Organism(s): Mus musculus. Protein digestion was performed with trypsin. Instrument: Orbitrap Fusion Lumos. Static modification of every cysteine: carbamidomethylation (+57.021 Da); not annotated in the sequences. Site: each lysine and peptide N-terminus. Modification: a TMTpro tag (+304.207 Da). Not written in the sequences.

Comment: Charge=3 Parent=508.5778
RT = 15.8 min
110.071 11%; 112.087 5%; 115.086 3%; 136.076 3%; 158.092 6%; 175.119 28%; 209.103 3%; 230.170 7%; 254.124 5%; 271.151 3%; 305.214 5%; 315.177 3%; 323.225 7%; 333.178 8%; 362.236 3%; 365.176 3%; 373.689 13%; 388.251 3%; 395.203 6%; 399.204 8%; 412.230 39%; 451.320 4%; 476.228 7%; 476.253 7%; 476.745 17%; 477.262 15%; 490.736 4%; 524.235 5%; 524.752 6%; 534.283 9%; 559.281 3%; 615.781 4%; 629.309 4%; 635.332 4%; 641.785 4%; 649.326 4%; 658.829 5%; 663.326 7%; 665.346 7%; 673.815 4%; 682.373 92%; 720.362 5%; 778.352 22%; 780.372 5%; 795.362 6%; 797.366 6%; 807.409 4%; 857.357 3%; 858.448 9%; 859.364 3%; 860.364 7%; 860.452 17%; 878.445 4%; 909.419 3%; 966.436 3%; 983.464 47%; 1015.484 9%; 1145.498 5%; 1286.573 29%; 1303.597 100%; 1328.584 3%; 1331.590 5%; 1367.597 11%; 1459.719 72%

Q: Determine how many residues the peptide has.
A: Residue count: 11.

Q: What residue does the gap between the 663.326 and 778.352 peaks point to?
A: The peaks are 115.026 apart, matching aspartate (D) with residue mass 115.027.

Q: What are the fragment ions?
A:
  112.087 imm(R-NH3)
  158.092 y(1)-NH3
  175.119 y(1)
  305.214 cleaved tag
  315.177 y(3)-CH4SO
  362.236 b(1)
  365.176 y(6)-NH3 2+
  373.689 y(6) 2+
  412.230 y(4)-CH4SO
  476.228 y(4)
  477.262 b(2)
  524.235 y(9) 2+
  524.752 b(7) 2+
  534.283 b(3)
  635.332 a(4)
  663.326 b(4)
  682.373 y(6)-CH4SO
  778.352 b(5)
  983.464 y(9)-CH4SO
  1331.590 b(10)-H2O

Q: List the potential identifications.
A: GDGEDNRPGM(+15.99)R
Posterior probability: 98%
Other candidates: n/a

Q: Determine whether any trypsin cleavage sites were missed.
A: None were missed.

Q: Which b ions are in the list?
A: b1, b2, b3, b4, b5 and b7.

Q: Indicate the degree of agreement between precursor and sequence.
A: Error in ppm: -0.2 (calculated m/z 508.5779).